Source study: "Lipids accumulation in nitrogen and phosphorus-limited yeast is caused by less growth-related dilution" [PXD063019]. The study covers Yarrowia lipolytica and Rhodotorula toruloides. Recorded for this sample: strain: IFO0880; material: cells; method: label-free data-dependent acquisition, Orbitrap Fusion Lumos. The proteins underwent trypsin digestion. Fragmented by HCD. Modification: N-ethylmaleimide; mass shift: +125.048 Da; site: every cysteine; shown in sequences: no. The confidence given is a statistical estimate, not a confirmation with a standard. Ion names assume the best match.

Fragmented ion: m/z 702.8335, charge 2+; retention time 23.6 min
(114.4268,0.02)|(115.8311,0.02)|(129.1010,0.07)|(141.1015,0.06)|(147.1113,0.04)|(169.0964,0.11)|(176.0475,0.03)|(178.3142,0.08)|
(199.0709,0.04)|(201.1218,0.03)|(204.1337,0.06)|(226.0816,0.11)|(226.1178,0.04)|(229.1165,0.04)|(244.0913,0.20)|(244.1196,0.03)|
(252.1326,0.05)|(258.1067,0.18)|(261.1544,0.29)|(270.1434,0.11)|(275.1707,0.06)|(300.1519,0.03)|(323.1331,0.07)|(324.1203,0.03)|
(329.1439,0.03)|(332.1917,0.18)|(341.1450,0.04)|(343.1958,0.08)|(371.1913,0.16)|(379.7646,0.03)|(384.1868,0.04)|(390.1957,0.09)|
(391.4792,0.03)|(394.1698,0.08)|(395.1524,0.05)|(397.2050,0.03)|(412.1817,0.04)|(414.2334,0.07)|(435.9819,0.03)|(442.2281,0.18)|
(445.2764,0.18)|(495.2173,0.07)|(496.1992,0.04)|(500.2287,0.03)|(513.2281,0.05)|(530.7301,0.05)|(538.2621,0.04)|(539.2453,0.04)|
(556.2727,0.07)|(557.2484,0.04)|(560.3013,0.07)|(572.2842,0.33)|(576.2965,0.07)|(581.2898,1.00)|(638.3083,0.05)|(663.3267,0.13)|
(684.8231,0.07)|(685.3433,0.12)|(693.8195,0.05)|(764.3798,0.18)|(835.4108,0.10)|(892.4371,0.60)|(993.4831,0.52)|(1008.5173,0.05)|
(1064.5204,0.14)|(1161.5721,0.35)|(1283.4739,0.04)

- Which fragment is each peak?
  y(1) 147.1113
y(2) 204.1337
y(3) 275.1707
y(4) 390.1957
y(6) 576.2965
y(7) 663.3267
y(8) 764.3798
y(9) 835.4108
y(10) 892.4371
y(11) 993.4831
y(12) 1064.5204
y(13) 1161.5721
y(13)^2+ 581.2898
y(14)^2+ 638.3083
b(2) 244.0913
b(3) 341.1450
b(4) 412.1817
b(5) 513.2281
y(1)-H2O 129.1010
y(13)-H2O^2+ 572.2842
b(2)-H2O 226.0816
b(3)-H2O 323.1331
b(3)-NH3 324.1203
b(4)-H2O 394.1698
b(4)-NH3 395.1524
b(5)-H2O 495.2173
b(5)-NH3 496.1992
a(4) 384.1868
precursor-H2O^2+ 693.8195
internal-PA-CO 141.1015
internal-PA 169.0964
internal-PAT-H2O 252.1326
internal-PAT 270.1434

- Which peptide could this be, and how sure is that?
  ENPATGATSSVDAGK (confidence 0.99)

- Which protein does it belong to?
  Proteophosphoglycan ppg4 (FGENESH: predicted gene_1.741, A0A0K3C8R8, Rhodotorula toruloides), residues 44 to 58.